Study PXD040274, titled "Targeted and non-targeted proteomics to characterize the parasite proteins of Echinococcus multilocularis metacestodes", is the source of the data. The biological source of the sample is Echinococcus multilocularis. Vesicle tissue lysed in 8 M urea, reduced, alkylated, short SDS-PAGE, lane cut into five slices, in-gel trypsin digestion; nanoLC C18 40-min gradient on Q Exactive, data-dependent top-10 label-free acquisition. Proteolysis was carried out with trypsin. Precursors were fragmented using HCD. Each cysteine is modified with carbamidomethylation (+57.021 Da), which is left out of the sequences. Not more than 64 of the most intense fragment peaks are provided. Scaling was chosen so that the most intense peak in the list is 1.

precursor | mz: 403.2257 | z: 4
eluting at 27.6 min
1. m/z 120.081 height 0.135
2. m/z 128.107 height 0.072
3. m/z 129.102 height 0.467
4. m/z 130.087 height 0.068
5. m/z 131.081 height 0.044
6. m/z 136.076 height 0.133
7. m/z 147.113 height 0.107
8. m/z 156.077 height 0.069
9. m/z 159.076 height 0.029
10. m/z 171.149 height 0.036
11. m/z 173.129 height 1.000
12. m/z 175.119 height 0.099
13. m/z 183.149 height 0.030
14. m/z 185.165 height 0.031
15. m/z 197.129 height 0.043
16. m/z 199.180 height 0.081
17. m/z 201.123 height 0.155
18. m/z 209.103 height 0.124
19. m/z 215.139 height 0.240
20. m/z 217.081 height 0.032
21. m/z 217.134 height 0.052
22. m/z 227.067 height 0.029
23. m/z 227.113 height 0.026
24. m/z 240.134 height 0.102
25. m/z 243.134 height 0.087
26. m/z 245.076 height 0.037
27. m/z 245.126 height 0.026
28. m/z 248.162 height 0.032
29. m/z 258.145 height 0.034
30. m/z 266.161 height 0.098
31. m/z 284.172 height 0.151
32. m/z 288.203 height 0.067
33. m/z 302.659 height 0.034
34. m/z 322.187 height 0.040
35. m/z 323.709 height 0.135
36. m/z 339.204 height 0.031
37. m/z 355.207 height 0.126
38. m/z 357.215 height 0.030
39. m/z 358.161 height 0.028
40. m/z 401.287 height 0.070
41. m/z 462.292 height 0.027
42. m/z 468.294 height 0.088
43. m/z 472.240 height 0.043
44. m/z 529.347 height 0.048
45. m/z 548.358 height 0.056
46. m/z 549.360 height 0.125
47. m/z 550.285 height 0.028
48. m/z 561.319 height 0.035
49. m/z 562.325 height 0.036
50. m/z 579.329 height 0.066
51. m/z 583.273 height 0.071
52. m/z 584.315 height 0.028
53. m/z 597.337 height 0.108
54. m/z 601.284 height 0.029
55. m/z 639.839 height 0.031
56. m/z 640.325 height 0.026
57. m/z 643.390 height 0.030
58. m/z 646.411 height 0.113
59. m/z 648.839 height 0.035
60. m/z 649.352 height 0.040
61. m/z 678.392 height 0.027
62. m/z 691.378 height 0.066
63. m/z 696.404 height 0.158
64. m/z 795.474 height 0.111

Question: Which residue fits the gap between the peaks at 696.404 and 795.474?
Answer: The separation is 99.070, consistent with valine (V) at residue mass 99.068.

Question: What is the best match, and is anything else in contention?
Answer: SLLEDEKVVEIAHK
Conf.: 99%

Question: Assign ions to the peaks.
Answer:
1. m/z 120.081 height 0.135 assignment none
2. m/z 128.107 height 0.072 assignment none
3. m/z 129.102 height 0.467 assignment y1-18
4. m/z 130.087 height 0.068 assignment y1-17
5. m/z 131.081 height 0.044 assignment none
6. m/z 136.076 height 0.133 assignment none
7. m/z 147.113 height 0.107 assignment y1
8. m/z 156.077 height 0.069 assignment none
9. m/z 159.076 height 0.029 assignment none
10. m/z 171.149 height 0.036 assignment none
11. m/z 173.129 height 1.000 assignment a2
12. m/z 175.119 height 0.099 assignment none
13. m/z 183.149 height 0.030 assignment none
14. m/z 185.165 height 0.031 assignment none
15. m/z 197.129 height 0.043 assignment none
16. m/z 199.180 height 0.081 assignment none
17. m/z 201.123 height 0.155 assignment b2
18. m/z 209.103 height 0.124 assignment int AH
19. m/z 215.139 height 0.240 assignment int LE-28
20. m/z 217.081 height 0.032 assignment int ED-28
21. m/z 217.134 height 0.052 assignment none
22. m/z 227.067 height 0.029 assignment int ED-18
23. m/z 227.113 height 0.026 assignment none
24. m/z 240.134 height 0.102 assignment int EK-18
25. m/z 243.134 height 0.087 assignment int LE
26. m/z 245.076 height 0.037 assignment int ED
27. m/z 245.126 height 0.026 assignment none
28. m/z 248.162 height 0.032 assignment none
29. m/z 258.145 height 0.034 assignment int EK
30. m/z 266.161 height 0.098 assignment y2-18
31. m/z 284.172 height 0.151 assignment y2
32. m/z 288.203 height 0.067 assignment none
33. m/z 302.659 height 0.034 assignment none
34. m/z 322.187 height 0.040 assignment int IAH
35. m/z 323.709 height 0.135 assignment none
36. m/z 339.204 height 0.031 assignment int EKV-18
37. m/z 355.207 height 0.126 assignment y3
38. m/z 357.215 height 0.030 assignment int EKV
39. m/z 358.161 height 0.028 assignment int LED
40. m/z 401.287 height 0.070 assignment none
41. m/z 462.292 height 0.027 assignment y8(2+)
42. m/z 468.294 height 0.088 assignment y4
43. m/z 472.240 height 0.043 assignment int DEKV
44. m/z 529.347 height 0.048 assignment none
45. m/z 548.358 height 0.056 assignment none
46. m/z 549.360 height 0.125 assignment none
47. m/z 550.285 height 0.028 assignment none
48. m/z 561.319 height 0.035 assignment none
49. m/z 562.325 height 0.036 assignment none
50. m/z 579.329 height 0.066 assignment y5-18
51. m/z 583.273 height 0.071 assignment none
52. m/z 584.315 height 0.028 assignment y10(2+)
53. m/z 597.337 height 0.108 assignment y5
54. m/z 601.284 height 0.029 assignment none
55. m/z 639.839 height 0.031 assignment y11-18(2+)
56. m/z 640.325 height 0.026 assignment y11-17(2+)
57. m/z 643.390 height 0.030 assignment none
58. m/z 646.411 height 0.113 assignment none
59. m/z 648.839 height 0.035 assignment y11(2+)
60. m/z 649.352 height 0.040 assignment none
61. m/z 678.392 height 0.027 assignment y6-18
62. m/z 691.378 height 0.066 assignment none
63. m/z 696.404 height 0.158 assignment y6
64. m/z 795.474 height 0.111 assignment y7

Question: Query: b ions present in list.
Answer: b2.

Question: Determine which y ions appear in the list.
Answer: y1, y2, y3, y4, y5, y6, y7, y8, y10 and y11.

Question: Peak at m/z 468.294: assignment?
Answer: The identity of the m/z 468.294 peak is y4: the last 4 residues (IAHK), charge 1+.